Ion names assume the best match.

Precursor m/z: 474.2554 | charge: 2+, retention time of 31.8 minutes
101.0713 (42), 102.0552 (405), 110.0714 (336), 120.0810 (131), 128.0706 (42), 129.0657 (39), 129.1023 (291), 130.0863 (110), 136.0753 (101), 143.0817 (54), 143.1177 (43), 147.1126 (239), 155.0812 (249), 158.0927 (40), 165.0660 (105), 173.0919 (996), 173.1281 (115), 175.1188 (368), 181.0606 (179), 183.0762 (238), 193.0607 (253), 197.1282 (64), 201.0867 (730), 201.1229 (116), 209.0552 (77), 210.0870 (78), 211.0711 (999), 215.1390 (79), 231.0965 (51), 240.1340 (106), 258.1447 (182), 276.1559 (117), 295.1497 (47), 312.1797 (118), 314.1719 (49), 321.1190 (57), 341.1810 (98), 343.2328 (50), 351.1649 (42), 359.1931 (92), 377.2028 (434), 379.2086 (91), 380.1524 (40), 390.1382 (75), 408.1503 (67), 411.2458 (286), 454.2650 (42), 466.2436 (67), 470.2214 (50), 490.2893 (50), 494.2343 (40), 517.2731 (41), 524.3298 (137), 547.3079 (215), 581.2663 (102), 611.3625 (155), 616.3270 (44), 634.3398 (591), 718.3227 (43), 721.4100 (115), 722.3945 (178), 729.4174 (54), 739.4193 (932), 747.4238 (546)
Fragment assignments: y1 at 147.11; y2 at 276.16; y3 at 377.20; y4 at 490.29; y5 at 547.31; y6 at 634.34; y7 at 747.42; b2 at 201.09; b3 at 314.17; y1-18 at 129.10; y1-17 at 130.09; y2-18 at 258.14; y3-18 at 359.19; y6-18 at 616.33; y7-18 at 729.42; b2-18 at 183.08; a2 at 173.09; E immonium at 102.06
Candidate: AELSGITEK, 99%
Modifications: none
Precursor mass error: -0.9 ppm
Backbone bonds with an ion: 7 of 8
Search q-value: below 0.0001
Residues whose order the peaks leave open: A1-E2

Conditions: Sample organism: Drosophila melanogaster. Protease used: trypsin. Setup: Q Exactive, HCD.